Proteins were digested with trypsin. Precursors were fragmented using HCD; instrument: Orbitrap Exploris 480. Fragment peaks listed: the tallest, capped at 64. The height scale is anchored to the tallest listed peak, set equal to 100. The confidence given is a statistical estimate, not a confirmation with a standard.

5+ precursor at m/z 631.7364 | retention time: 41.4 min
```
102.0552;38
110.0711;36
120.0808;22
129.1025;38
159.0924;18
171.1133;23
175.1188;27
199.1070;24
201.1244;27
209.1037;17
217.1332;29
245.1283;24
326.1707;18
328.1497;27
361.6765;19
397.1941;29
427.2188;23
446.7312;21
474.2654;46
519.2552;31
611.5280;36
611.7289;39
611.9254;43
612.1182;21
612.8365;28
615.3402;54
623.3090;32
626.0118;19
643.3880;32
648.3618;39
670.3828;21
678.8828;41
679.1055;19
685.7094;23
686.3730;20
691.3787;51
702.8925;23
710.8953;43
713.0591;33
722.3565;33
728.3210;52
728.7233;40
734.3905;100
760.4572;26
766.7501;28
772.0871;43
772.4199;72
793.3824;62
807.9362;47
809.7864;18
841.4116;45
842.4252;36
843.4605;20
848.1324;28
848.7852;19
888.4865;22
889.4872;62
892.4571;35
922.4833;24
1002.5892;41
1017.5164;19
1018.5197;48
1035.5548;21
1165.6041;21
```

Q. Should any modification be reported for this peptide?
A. Yes, list oxidation on M18.

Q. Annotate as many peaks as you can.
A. 102.0552 imm E | 110.0711 imm H | 159.0924 imm W | 171.1133 a2 | 175.1188 y1 | 199.1070 b2 | 326.1707 int. PEV | 328.1497 b3 | 427.2188 b4 | 474.2654 y12+++ | 611.5280 y26^5 | 611.7289 y26^5 M+1 | 611.9254 y26^5 M+2 | 612.8365 y10++ | 615.3402 y16+++ | 648.3618 y17+++ | 691.3787 y18+++ | 710.8953 y12++ | 728.3210 b6 | 734.3905 y19+++ | 772.0871 y20+++ | 772.4199 y20+++ M+1 | 807.9362 y14++ | 809.7864 y21+++ | 841.4116 b7 | 848.1324 y22+++

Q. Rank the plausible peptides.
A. TPEVWDILEEVTKGHPVM[Oxidation]LNRAPTLHR
Reliability: 0.98
Looks chimeric with: HAEEALAAVLESIKEGVK (3+, m/z 632.01): 209.1037 b2 | 760.4572 y7 | 793.3824 b8 | 892.4571 b9 | 1002.5892 y9